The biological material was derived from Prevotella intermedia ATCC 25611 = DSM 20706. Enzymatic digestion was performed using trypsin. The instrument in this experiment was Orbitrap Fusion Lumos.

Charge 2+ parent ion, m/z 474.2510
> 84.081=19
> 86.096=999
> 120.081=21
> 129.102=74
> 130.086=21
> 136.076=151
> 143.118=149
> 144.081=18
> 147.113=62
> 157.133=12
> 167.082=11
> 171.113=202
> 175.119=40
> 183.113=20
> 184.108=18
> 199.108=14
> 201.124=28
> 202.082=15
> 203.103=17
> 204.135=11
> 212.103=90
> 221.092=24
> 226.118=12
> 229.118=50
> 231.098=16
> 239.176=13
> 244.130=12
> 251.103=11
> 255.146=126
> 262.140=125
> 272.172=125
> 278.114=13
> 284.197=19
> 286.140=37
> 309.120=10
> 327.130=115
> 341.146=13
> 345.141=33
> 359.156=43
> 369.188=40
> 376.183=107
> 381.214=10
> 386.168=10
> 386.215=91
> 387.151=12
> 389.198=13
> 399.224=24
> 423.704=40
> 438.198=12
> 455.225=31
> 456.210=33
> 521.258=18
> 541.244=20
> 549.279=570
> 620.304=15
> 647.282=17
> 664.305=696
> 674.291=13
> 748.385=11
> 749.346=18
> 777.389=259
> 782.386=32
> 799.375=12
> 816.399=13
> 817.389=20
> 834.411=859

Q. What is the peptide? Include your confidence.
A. LGLDYNPR
Probability correct: 99%

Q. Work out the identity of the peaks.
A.
- y_1 +R, 175.119
- y_2 +P, 272.172
- y_3 +N, 386.215
- y_4 +Y, 549.279
- y_5 +D, 664.305
- y_6 +L, 777.389
- y_6++, 389.198
- y_7 +G, 834.411
- b_2 +LG, 171.113
- b_3 +L, 284.197
- b_4 +D, 399.224
- y_2-NH3, 255.146
- y_3-NH3, 369.188
- y_5-NH3, 647.282
- y_7-H2O, 816.399
- y_7-NH3, 817.389
- b_4-H2O, 381.214
- a_2, 143.118
- internal NP-CO, 184.108
- internal LD-CO, 201.124
- internal NP, 212.103
- internal LD, 229.118
- internal YN, 278.114
- internal GLD, 286.140
- Imm-L/I, 86.096
- Imm-Y, 136.076

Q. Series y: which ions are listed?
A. y1, y2, y3, y4, y5, y6 and y7.

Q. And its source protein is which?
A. SbsA Ig-like domain-containing protein (CTM46_01715, A0A2D3LI35), residues 646 to 653 (shared; other genes: 13).

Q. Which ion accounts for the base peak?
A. Ion: Imm-L/I. m/z: 86.096. Corresponds to the immonium ion of leucine or isoleucine.